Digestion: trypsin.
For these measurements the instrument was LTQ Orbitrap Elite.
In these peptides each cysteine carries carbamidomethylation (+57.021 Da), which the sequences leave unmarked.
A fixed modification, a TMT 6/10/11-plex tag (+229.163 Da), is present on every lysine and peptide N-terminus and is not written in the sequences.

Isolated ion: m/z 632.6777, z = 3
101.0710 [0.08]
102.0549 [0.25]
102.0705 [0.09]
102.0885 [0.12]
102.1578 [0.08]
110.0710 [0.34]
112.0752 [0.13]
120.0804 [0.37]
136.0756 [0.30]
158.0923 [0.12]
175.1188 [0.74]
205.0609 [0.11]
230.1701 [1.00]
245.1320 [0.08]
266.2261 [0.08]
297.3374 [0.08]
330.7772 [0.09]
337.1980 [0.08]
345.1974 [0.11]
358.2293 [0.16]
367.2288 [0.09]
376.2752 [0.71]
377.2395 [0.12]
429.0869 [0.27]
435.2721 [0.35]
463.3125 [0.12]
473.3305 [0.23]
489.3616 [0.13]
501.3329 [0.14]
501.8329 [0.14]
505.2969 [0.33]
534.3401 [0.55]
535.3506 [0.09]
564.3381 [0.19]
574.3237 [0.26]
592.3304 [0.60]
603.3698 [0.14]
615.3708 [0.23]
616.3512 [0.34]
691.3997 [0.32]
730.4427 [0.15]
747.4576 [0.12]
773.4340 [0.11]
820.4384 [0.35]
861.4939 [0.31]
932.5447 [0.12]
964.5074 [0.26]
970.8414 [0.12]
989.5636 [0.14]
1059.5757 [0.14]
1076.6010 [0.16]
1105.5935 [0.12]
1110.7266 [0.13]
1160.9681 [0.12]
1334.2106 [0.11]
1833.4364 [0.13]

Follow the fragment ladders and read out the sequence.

The neutral mass calculated from the precursor m/z 632.6777 and charge 3+ is 1895.011 Da.

In the y series, reading runs from the C-terminus and begins at water plus a proton (19.018):
y1 175.1188: +156.1010 = R
y3 435.2721: +260.1533 = a gap (could be F + L/I, in either order)
y4 534.3401: +99.0680 = V
y6 747.4576: +213.1175 = a gap (could be G + R, or N + V, in either order)
y7 861.4939: +114.0363 = N
y8 932.5447: +71.0508 = A
y9 989.5636: +57.0189 = G
y10 1076.6010: +87.0374 = S
MH+ minus the last y ion: 819.42 = a gap (residues unknown)

The b-ion series, read from the N-terminus, with a start of 1.007 (one proton):
b1 377.2395: +376.2322 = F with the terminal +229.16
b2 505.2969: +128.0574 = Q
b3 592.3304: +87.0335 = S
b4 691.3997: +99.0693 = V
b5 820.4384: +129.0387 = E
b7 964.5074: +144.0690 = a gap (could be G + S, in either order)

Reading, N- to C-terminus: FQSVESGAN(213.1175 Da)V(260.1533 Da)R (unresolved stretches are given as masses).

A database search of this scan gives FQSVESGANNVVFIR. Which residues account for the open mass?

NV weighs 213.111, for the gap of 213.1175.
FI weighs 260.152, for the gap of 260.1533.
Whole peptide: calculated 1895.010 Da, measured 1895.011.

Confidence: 99%
Fragment assignments: 175.1188 y1 | 435.2721 y3 | 534.3401 y4 | 747.4576 y6 | 861.4939 y7 | 932.5447 y8 | 989.5636 y9 | 1076.6010 y10 | 377.2395 b1 | 505.2969 b2 | 592.3304 b3 | 691.3997 b4 | 820.4384 b5 | 964.5074 b7 | 158.0923 y1-NH3 | 1059.5757 y10-NH3 | 574.3237 b3-H2O | 564.3381 a3 | 101.0710 immonium Q | 102.0549 immonium E | 120.0804 immonium F | 230.1701 whole tag